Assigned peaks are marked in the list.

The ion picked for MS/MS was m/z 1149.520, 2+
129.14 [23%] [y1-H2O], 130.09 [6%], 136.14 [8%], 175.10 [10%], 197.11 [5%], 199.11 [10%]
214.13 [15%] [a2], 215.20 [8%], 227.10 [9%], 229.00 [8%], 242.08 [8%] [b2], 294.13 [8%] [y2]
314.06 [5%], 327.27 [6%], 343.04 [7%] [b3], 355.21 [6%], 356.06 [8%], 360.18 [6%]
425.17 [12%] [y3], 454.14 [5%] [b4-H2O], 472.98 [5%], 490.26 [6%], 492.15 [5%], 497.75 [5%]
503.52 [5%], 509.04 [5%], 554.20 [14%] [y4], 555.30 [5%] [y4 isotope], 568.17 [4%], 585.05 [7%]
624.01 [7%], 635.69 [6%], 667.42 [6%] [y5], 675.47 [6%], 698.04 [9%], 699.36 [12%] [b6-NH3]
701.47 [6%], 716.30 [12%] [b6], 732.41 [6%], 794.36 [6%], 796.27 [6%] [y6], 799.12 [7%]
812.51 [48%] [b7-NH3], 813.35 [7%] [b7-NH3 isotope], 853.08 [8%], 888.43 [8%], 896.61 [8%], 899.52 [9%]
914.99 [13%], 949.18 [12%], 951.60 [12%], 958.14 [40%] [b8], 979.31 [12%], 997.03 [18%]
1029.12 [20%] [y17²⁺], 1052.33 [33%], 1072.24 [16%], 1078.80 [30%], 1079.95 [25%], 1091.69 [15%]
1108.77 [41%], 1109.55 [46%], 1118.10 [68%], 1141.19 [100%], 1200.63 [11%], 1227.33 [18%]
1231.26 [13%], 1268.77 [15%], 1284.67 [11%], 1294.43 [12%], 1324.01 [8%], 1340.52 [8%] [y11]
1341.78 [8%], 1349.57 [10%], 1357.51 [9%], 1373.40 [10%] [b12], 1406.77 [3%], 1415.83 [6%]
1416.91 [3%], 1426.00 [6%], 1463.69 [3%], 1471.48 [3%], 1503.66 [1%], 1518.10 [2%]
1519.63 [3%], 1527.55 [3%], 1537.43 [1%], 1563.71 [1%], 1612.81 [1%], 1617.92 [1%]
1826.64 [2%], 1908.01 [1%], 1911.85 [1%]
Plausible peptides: {"QITEEDLEGKTEEEIEMM(ox)K": "strong, 85%", "QITEEDLEGKTEEEIEM(ox)MK": "very weak, 10%"}
Monoisotopic mass: 2297.0291 Da | Backbone bonds with an ion: 10 of 18 | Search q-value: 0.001 | Measured neutral mass: 2297.025 Da

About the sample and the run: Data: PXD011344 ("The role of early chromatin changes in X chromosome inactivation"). Organism: Mus musculus. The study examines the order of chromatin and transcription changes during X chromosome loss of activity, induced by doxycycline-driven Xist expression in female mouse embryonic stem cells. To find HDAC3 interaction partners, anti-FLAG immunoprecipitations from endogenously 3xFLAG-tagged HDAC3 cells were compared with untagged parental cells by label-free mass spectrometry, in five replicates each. Nuclear extracts, anti-FLAG M2 magnetic bead IP, on-bead trypsin/LysC digestion, C18 StageTip desalting; nano-LC on 50 cm C18 column, 100 min gradient, Orbitrap Fusion with HCD fragmentation and ion trap MS2; label-free quantification. Experimental condition: strain: TX1072 female embryonic stem cell line or derived clone; material: embryonic stem cell nuclear extract; extract: anti-FLAG immunoprecipitation, on-bead digest. Proteins were proteolysed with trypsin. Data were collected with HCD fragmentation on Orbitrap Fusion. Fragment m/z values are accurate only to about 0.5.